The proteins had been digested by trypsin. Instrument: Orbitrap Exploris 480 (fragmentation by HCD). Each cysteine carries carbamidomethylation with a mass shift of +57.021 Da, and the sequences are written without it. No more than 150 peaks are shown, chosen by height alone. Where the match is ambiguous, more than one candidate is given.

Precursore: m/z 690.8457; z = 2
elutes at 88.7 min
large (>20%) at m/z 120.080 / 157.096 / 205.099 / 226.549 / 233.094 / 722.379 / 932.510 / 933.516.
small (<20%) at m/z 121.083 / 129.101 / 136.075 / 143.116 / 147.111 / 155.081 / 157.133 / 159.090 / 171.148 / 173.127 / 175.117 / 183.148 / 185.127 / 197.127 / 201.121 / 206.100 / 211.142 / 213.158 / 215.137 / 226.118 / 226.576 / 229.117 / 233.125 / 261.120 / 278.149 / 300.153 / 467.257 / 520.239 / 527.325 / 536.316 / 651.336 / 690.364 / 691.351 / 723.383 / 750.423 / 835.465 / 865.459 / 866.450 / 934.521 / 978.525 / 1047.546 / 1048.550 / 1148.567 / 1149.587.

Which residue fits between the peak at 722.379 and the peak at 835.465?
A gap of 113.086 fits leucine or isoleucine (L/I), residue mass 113.084.

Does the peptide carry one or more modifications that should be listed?
No, nothing to report.

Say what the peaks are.
175.117 (y1 +R) | 536.316 (y4 +FLT) | 651.336 (y5 +D) | 722.379 (y6 +A) | 835.465 (y7 +I) | 932.510 (y8 +P) | 1047.546 (y9 +D) | 233.094 (b2 +TM) | 205.099 (a2) | 300.153 (internal-IAD) | 120.080 (Imm-F) | 121.083 (Imm-F 13C) | 723.383 (y6 13C) | 933.516 (y8 13C) | 934.521 (y8 13C2) | 1048.550 (y9 13C)

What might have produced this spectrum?
TMTDPIADFLTR, probability 0.99

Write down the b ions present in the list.
b2.

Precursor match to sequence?
Calculated m/z: 690.8450; error: +1.0 ppm.

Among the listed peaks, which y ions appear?
y1, y4, y5, y6, y7, y8 and y9.